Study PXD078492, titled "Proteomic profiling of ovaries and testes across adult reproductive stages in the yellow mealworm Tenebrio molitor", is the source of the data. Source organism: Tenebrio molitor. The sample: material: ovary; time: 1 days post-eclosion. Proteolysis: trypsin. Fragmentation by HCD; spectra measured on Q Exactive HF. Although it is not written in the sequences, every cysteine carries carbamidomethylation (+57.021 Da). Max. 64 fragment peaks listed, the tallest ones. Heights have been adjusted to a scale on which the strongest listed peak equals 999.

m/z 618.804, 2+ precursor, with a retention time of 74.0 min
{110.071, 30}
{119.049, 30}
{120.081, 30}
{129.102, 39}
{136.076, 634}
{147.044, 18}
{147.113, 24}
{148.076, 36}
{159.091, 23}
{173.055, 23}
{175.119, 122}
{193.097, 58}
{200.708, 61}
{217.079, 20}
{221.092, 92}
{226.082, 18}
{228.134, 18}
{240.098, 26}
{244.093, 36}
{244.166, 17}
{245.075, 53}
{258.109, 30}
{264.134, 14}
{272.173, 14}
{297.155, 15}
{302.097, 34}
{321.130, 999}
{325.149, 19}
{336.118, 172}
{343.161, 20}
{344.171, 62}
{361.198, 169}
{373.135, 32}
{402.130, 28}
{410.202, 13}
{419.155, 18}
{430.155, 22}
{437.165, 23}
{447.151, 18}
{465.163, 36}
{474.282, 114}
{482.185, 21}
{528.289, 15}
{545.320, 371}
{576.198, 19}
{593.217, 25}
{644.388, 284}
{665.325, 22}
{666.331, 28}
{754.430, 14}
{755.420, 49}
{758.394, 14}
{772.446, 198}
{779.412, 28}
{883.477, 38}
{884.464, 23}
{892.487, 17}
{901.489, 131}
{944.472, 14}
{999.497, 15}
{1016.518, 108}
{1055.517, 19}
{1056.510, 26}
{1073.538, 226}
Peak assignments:
ion	m/z
immonium Y	136.08
y4	545.32
y5	644.39
y9	1073.54
y6	772.45
b3	336.12
y2	361.20
y7	901.49
y1	175.12
y3	474.28
y8	1016.52
b2	221.09
y2-NH3	344.17
a2	193.10
internal DE	245.08
y6-NH3	755.42
y7-H2O	883.48
b4	465.16
internal GDE	302.10
internal DEQ	373.14
internal EQ	258.11
y9-NH3	1056.51
internal EQ-H2O	240.10
b5	593.22
a4	437.17
y7-NH3	884.46
internal GD	173.06
immonium W	159.09
internal GDEQ	430.16
b5-NH3	576.20
y9-H2O	1055.52
internal QV	228.13
b4-H2O	447.15
y8-NH3	999.50
y4-NH3	528.29
First choice: YGDEQVAIWR
P(correct): 99%
Close rivals: none
Modified residues: none; Explained intensity: 67%; Bond coverage: 9 of 9; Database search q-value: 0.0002; Species: Tenebrio molitor; Observed mass: 1235.593 Da; Residues whose order the peaks leave open: none